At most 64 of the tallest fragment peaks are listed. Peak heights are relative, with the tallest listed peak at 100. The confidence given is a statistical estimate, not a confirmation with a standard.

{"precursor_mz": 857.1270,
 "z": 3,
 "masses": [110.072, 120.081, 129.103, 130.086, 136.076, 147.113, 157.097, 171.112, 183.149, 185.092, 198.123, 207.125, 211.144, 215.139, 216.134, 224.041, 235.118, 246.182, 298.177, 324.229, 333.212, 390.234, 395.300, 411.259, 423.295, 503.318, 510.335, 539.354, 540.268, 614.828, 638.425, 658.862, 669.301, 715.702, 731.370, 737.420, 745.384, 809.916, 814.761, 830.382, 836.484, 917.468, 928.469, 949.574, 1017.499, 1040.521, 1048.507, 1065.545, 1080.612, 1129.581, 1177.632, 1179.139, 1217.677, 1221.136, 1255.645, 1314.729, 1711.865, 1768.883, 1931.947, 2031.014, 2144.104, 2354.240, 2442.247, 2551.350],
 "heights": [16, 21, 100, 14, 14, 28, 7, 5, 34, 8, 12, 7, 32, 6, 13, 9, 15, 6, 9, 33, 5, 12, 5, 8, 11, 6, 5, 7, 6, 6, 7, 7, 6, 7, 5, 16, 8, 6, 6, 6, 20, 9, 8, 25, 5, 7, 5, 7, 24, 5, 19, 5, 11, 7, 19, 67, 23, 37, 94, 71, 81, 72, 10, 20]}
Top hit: KSPILVYGHMEPHMIVSFLGSVK
Assignment confidence: 99%
Molecular formula: C119H189N29O30S2
Calculated mass: 2568.3597 Da
Mass error: -0.2 ppm
Backbone bonds with an ion: 19 of 22
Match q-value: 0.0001
Source protein: D-alanine--D-alanyl carrier protein ligase (dltA, P39581)
Residues: 52-74
Protein's organism: Bacillus subtilis
Residues the ladder does not order: H9-E11, S17-F18
Fragment annotation: 110.072 immonium H; 120.081 immonium F; 129.103 y1-H2O; 130.086 y1-NH3; 136.076 immonium Y; 147.113 y1; 157.097 b3++; 171.112 internal LG; 183.149 internal PI-CO; 185.092 internal SP; 198.123 b2-H2O; 207.125 internal PH-CO; 211.144 internal PI; 216.134 b2; 235.118 internal PH; 246.182 y2; 298.177 internal SPI; 324.229 internal PIL; 333.212 y3; 390.234 y4; 411.259 internal SPIL; 423.295 internal PILV; 503.318 y5; 539.354 b5; 638.425 b6; 737.420 y7; 745.384 b13++; 836.484 y8; 949.574 y9; 1080.612 y10; 1177.632 y21++; 1217.677 y11; 1221.136 y22++; 1255.645 b11; 1314.729 y12; 1711.865 y15; 1768.883 y16; 1931.947 y17; 2031.014 y18; 2144.104 y19; 2354.240 y21

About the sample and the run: The origin of the sample is Bacillus subtilis subsp. subtilis str. 168. Experimental condition: strain: 168. The proteins had been digested by trypsin. MS/MS acquired on Q Exactive.